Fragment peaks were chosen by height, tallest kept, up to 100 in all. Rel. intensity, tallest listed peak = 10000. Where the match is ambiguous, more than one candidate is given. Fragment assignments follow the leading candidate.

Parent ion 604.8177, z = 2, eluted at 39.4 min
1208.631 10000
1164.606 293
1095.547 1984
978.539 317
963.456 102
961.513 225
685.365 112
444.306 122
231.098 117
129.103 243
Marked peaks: precursor at 1208.631; y7 at 978.539; y7-NH3 at 961.513; y3 at 444.306; b2 at 231.098; y5-NH3 at 685.365
Suggested sequence: TEYLEERRI (fairly confident, 90%)
Monoisotopic mass: 1207.6197 Da
Explained intensity: 81%
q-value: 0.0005
From protein: Heat shock protein HSP 90-alpha (HSP90AA1, P07900)
Residues: 195-203
Organism: Homo sapiens
Measured neutral mass: 1207.621 Da
Stretches of unproven order: T1-E2, Y3-E6, R7-I9

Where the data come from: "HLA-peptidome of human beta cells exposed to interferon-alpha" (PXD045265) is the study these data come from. The sample was prepared from Homo sapiens. Experimental condition: strain: ECN90 beta-cell line; material: pancreatic beta cells; treatment: interferon-alpha; fraction: odd HPLC fractions pool. The experiment did not involve protease digestion of the sample. The measurements were made on Q Exactive HF.